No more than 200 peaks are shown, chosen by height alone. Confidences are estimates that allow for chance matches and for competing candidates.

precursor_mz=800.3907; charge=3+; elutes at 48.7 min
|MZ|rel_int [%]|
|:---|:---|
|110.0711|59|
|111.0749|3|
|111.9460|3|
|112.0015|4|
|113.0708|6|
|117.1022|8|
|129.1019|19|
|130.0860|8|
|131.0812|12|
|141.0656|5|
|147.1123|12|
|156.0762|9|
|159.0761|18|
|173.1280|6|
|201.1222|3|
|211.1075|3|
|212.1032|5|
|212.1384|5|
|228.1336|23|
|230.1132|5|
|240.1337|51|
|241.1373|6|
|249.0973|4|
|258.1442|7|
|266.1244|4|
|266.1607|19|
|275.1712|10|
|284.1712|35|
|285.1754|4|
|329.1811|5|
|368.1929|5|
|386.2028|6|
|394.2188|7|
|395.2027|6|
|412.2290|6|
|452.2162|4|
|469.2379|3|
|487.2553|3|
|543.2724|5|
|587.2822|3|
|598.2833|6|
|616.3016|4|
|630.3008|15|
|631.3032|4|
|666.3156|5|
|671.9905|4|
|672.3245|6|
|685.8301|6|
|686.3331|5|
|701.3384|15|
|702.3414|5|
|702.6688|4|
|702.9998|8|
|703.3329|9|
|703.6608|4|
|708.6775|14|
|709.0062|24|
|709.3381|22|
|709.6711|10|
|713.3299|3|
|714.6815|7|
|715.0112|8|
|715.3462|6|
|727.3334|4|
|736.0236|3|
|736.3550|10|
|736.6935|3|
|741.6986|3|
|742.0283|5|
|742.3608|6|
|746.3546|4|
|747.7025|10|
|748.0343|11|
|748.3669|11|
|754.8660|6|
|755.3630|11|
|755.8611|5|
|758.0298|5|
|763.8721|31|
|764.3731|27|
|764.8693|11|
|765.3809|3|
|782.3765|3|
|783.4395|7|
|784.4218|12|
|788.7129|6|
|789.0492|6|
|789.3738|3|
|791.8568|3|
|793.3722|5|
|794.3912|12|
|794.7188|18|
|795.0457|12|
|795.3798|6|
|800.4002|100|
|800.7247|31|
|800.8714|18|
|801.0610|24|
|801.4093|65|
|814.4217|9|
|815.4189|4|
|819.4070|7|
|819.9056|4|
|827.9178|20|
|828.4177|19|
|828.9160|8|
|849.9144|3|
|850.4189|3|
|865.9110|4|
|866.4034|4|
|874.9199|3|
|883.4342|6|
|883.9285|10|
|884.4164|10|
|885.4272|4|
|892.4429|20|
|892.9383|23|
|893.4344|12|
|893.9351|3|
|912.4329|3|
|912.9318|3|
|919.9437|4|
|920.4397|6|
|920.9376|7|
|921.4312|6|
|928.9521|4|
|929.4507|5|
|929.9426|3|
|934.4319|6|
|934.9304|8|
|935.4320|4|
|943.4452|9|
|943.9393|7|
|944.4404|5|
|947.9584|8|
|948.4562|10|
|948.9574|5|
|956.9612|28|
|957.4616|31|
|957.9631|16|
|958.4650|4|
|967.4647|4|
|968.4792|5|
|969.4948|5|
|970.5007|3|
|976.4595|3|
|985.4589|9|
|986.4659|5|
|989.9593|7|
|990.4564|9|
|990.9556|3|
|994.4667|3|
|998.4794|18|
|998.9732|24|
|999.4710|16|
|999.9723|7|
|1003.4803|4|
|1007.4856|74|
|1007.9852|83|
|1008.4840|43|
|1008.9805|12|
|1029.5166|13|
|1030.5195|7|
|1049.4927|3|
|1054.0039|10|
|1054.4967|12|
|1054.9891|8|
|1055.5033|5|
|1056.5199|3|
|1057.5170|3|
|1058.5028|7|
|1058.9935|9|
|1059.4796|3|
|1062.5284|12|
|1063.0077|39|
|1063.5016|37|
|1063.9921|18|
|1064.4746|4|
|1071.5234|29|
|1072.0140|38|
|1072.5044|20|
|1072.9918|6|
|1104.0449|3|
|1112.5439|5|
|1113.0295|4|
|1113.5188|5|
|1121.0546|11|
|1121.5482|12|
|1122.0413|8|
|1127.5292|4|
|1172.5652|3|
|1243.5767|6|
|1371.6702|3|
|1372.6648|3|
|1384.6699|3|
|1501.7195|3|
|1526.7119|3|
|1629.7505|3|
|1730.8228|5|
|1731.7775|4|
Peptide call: GTVQTEEKPREDSQLASMQHK
Confidence in the match: confident, 99%
Elemental formula: C98H163N31O37S; Calculated monoisotopic mass: 2398.1547 Da; Mass error: -1.8 ppm; Bonds covered: 15 of 20; Taxon: Mus musculus; Residues whose order the peaks leave open: G1-T2, P9-D12, S13-Q14
Assignments:
* 110.0711 = Imm-H
* 111.0749 = Imm-H 13C
* 129.1019 = y1-H2O+
* 130.0860 = y1-NH3+
* 131.0812 = a2+
* 141.0656 = b2-H2O+
* 147.1123 = y1+
* 159.0761 = b2+
* 173.1280 = internal-TV-CO
* 201.1222 = internal-TV
* 212.1032 = internal-QT-H2O
* 228.1336 = internal-VQ
* 230.1132 = internal-QT
* 240.1337 = b3-H2O+
* 241.1373 = b3-H2O+ 13C
* 258.1442 = b3+
* 266.1244 = internal-QH
* 266.1607 = y2-H2O+
* 284.1712 = y2+
* 285.1754 = y2+ 13C
* 329.1811 = internal-TVQ
* 368.1929 = b4-H2O+
* 386.2028 = b4+
* 394.2188 = y3-H2O+
* 395.2027 = y3-NH3+
* 412.2290 = y3+
* 469.2379 = b5-H2O+
* 487.2553 = b5+
* 543.2724 = y4+
* 598.2833 = b6-H2O+
* 630.3008 = y5+
* 631.3032 = y5+ 13C
* 685.8301 = b12++
* 686.3331 = b12++ 13C
* 701.3384 = y6+
* 702.3414 = y6+ 13C
* 714.6815 = y18+++
* 715.0112 = y18+++ 13C
* 715.3462 = y18+++ 13C2
* 747.7025 = y19+++
* 748.0343 = y19+++ 13C
* 748.3669 = y19+++ 13C2
* 754.8660 = y13-H2O++
* 755.3630 = y13-NH3++
* 755.8611 = y13-NH3++ 13C
* 763.8721 = y13++
* 764.3731 = y13++ 13C
* 764.8693 = y13++ 13C2
* 793.3722 = b14++
* 794.3912 = parent-H2O+++
* 794.7188 = parent-H2O+++ 13C
* 814.4217 = y7+
* 815.4189 = y7+ 13C
* 819.4070 = y14-NH3++
* 819.9056 = y14-NH3++ 13C
* 827.9178 = y14++
* 828.4177 = y14++ 13C
* 828.9160 = y14++ 13C2
* 849.9144 = b15++
* 850.4189 = b15++ 13C
* 883.4342 = y15-H2O++
* 883.9285 = y15-NH3++
* 892.4429 = y15++
* 892.9383 = y15++ 13C
* 893.4344 = y15++ 13C2
* 893.9351 = y15++ 13C3
* 919.9437 = b17-H2O++
* 920.4397 = b17-NH3++
* 920.9376 = b17-NH3++ 13C
* 921.4312 = b17-NH3++ 13C2
* 928.9521 = b17++
* 929.4507 = b17++ 13C
* 947.9584 = y16-H2O++
* 948.4562 = y16-H2O++ 13C
* 948.9574 = y16-H2O++ 13C2
* 956.9612 = y16++
* 957.4616 = y16++ 13C
* 957.9631 = y16++ 13C2
* 958.4650 = y16++ 13C3
* 985.4589 = b18-H2O++
* 994.4667 = b18++
* 998.4794 = y17-H2O++
* 998.9732 = y17-H2O++ 13C
* 999.4710 = y17-H2O++ 13C2
* 999.9723 = y17-H2O++ 13C3
* 1007.4856 = y17++
* 1007.9852 = y17++ 13C
* 1008.4840 = y17++ 13C2
* 1008.9805 = y17++ 13C3
* 1029.5166 = y9+
* 1030.5195 = y9+ 13C
* 1049.4927 = b19-H2O++
* 1058.5028 = b19++
* 1063.0077 = y18-NH3++
* 1063.5016 = y18-NH3++ 13C
* 1071.5234 = y18++
* 1112.5439 = y19-NH3++
* 1121.0546 = y19++
* 1121.5482 = y19++ 13C
* 1122.0413 = y19++ 13C2

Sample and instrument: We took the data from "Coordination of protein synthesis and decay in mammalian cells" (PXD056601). Sampled organism(s): Mus musculus. FASP digestion (TCEP reduction, iodoacetamide alkylation, trypsin/LysC), C18 StageTip desalting; nanoLC on 50 cm C18 column, 150 min gradient, Orbitrap Exploris 480, data-dependent HCD acquisition, label-free quantification. Protease: trypsin. Instrument: Orbitrap Exploris 480, HCD.